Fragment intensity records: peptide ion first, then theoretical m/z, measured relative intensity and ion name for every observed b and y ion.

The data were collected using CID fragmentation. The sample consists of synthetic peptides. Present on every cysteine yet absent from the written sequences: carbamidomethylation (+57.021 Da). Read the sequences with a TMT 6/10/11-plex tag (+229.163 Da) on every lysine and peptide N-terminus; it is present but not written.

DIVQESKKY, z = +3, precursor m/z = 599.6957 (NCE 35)
182.081 2 y1
345.197 46 b1
448.802 8 y3++
458.281 27 b2
492.318 75 y4++
539.339 100 y2
556.839 16 y5++
557.350 34 b3
620.869 30 y6++
629.874 19 b7++
670.403 29 y7++
685.408 15 b4
726.945 82 y8++
808.503 4 b8++
814.451 39 b5
896.597 3 y3
901.483 4 b6
983.629 5 y4
1112.672 4 y5
1240.730 1 y6
1339.799 1 y7

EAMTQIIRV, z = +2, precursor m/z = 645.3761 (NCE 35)
274.187 3 y2
359.213 19 b1
387.271 6 y3
430.250 13 b2
430.755 3 y7++
500.355 4 y4
561.290 16 b3
586.837 100 b8++
628.414 6 y5
662.338 6 b4
729.462 10 y6
790.397 38 b5
860.502 11 y7
903.481 36 b6
931.539 28 y8
1016.565 15 b7

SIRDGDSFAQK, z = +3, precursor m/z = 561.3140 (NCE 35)
293.697 2 b3++
317.202 1 b1
351.211 9 b4++
376.276 10 y1
379.722 2 b5++
430.286 2 b2
437.235 100 b6++
462.753 1 y6++
480.751 5 b7++
504.334 11 y2
548.777 1 y8++
554.285 4 b8++
575.371 11 y3
589.804 4 b9++
653.833 8 b10++
683.370 1 y10++
701.414 1 b4
722.440 4 y4
809.472 34 y5
873.463 2 b6
981.520 3 y7

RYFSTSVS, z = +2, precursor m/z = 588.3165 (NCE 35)
205.118 2 y2
386.271 4 b1
392.221 4 b4++
393.198 2 y4
442.745 5 b5++
486.261 100 b6++
535.795 69 b7++
549.335 3 b2
627.298 1 y6
696.403 3 b3
783.435 2 b4
884.483 3 b5
971.515 21 b6
1070.583 2 b7

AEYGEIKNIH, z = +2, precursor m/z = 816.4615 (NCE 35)
301.207 5 b1
383.204 1 y3
430.250 14 b2
593.313 8 b3
601.840 1 y8++
625.363 12 b7++
650.335 3 b4
666.361 1 y9++
682.385 99 b8++
738.927 100 b9++
740.462 11 y4
779.377 15 b5
853.546 9 y5
892.461 7 b6
982.588 2 y6
1039.610 10 y7
1202.673 14 y8
1249.719 5 b7
1331.716 4 y9
1363.762 3 b8
1476.846 11 b9

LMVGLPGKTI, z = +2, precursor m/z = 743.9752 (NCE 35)
343.254 28 b1
372.744 2 y5++
474.295 49 b2
572.852 4 y9++
573.363 43 b3
590.407 9 y3
627.904 29 b8++
630.385 100 b4
647.429 9 y4
678.428 27 b9++
840.521 2 b6
857.566 12 y6
897.543 2 b7
914.587 64 y7
1013.656 29 y8
1144.696 33 y9

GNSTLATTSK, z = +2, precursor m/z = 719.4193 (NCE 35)
287.192 10 b1
376.276 40 y1
401.235 22 b2
463.308 51 y2
488.267 25 b3
564.355 54 y3
589.314 62 b4
665.403 89 y4
702.398 100 b5
736.440 90 y5
773.435 70 b6
849.524 53 y6
874.483 36 b7
950.572 37 y7
975.531 20 b8
1037.604 22 y8
1062.563 14 b9
1151.647 12 y9